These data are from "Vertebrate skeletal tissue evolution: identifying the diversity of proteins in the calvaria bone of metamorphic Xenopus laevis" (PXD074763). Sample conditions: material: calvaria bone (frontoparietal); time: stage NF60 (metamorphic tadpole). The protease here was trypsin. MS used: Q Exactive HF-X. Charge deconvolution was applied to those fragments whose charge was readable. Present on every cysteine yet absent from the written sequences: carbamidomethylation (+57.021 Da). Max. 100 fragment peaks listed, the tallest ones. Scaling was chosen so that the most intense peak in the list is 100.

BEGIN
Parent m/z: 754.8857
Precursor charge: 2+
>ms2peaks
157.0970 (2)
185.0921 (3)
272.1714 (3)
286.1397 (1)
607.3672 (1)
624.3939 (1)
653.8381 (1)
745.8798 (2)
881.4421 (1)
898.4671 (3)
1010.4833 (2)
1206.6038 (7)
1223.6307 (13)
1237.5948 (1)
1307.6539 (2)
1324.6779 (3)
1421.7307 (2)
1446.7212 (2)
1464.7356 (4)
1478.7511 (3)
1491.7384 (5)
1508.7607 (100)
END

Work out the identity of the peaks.
- 272.1714: y2
- 624.3939: y5
- 898.4671: y7
- 1223.6307: y10
- 1324.6779: y11
- 1421.7307: y12
- 185.0921: b2
- 286.1397: b3
- 1237.5948: b11
- 607.3672: y5-NH3
- 881.4421: y7-NH3
- 1010.4833: y8-NH3
- 1206.6038: y10-NH3
- 1307.6539: y11-NH3
- 653.8381: y11-H2O²⁺
- 157.0970: a2
- 745.8798: p-H2O²⁺
- 1508.7607: p

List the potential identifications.
1. SPTPVENCPVRPR, 99%

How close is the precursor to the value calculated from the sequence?
+0.2 ppm, based on a calculated m/z of 754.8855.

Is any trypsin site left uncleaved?
Missed sites: 0.

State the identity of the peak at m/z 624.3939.
The signal at m/z 624.3939 is annotated y5: the last 5 residues (PVRPR), charge 1+.

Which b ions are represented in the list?
b2, b3 and b11.